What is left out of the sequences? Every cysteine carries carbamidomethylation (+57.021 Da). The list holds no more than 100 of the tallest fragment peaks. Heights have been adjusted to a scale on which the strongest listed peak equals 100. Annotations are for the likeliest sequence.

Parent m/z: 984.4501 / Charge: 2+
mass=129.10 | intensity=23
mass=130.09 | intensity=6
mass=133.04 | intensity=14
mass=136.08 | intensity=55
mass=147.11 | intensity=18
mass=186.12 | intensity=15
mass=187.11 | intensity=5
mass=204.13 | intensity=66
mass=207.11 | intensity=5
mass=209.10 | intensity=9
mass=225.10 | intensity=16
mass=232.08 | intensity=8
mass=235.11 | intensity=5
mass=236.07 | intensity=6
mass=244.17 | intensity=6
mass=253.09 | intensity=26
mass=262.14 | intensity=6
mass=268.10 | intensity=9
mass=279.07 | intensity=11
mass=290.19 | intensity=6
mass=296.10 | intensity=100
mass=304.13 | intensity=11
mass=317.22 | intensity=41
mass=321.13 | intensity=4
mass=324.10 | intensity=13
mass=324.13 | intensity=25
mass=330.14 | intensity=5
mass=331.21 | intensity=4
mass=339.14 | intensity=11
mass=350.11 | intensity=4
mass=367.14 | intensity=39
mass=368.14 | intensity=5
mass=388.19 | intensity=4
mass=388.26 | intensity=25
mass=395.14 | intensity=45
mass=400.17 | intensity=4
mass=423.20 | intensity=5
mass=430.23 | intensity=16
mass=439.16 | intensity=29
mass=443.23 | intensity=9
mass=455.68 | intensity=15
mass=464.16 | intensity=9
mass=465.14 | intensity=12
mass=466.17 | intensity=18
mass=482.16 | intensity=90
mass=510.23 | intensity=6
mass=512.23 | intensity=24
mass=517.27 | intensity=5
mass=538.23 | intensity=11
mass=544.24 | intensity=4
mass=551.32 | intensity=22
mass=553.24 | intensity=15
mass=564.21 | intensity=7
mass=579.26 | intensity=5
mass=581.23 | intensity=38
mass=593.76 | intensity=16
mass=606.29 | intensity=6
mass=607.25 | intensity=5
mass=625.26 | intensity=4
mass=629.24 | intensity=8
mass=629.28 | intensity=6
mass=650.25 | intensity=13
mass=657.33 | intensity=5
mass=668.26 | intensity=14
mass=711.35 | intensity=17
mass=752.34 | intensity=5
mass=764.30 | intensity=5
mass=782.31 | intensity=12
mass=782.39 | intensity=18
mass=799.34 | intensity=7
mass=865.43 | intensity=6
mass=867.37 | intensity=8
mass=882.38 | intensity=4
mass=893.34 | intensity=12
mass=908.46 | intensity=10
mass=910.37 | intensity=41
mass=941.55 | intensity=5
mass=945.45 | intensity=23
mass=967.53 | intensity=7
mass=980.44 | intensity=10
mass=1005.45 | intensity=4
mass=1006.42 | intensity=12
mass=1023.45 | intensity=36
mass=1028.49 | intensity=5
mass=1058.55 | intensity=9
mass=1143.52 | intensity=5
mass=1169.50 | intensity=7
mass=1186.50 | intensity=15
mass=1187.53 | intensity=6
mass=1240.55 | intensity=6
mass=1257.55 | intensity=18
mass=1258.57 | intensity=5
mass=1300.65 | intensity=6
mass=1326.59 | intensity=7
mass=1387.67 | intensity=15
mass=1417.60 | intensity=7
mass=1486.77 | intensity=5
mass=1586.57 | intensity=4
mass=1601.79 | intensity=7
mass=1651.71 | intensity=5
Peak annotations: y1 (147.11), y2 (204.13), y3 (317.22), y4 (388.26), y5 (551.32), y6 (711.35), y7 (782.39), y8 (945.45), y9 (1058.55), y11 (1300.65), y12 (1387.67), b2 (296.10), b3 (367.14), b4 (482.16), b5 (581.23), b6 (668.26), b7 (782.31), b8 (910.37), b8++ (455.68), b9 (1023.45), b9++ (512.23), b10 (1186.50), b10++ (593.76), b11 (1257.55), b11++ (629.28), y1-H2O (129.10), y1-NH3 (130.09), y2-H2O (186.12), y2-NH3 (187.11), b4-H2O (464.16), b6-H2O (650.25), b7-H2O (764.30), b8-NH3 (893.34), b9-H2O (1005.45), b9-NH3 (1006.42), b10-NH3 (1169.50), a2 (268.10), a3 (339.14), a5 (553.24), int YA-CO (207.11), int HA (209.10), int AC (232.08), int YA (235.11), int CY (324.10), int HAD (324.13), int SNQ (330.14), int YAC (395.14), int HADV (423.20), int SNQL (443.23), int ACYA (466.17), immonium C(cam) (133.04), immonium Y (136.08)
Proposed peptide: [Carbamyl]-DHADVSNQLYACYAIGK 99%
Mods: carbamylation on the N-terminus
Theoretical neutral mass: 1966.8843 Da
Mass error: +0.7 ppm
Backbone bonds with an ion: 15 of 16
Source protein: V-type proton ATPase subunit B, brain isoform (ATP6V1B2, P21281)
Protein positions: 414-430
Taxon: Homo sapiens
Observed mass: 1966.886 Da

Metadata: Biological source: Homo sapiens. Digestion of the proteins employed trypsin. Spectra were acquired by HCD fragmentation.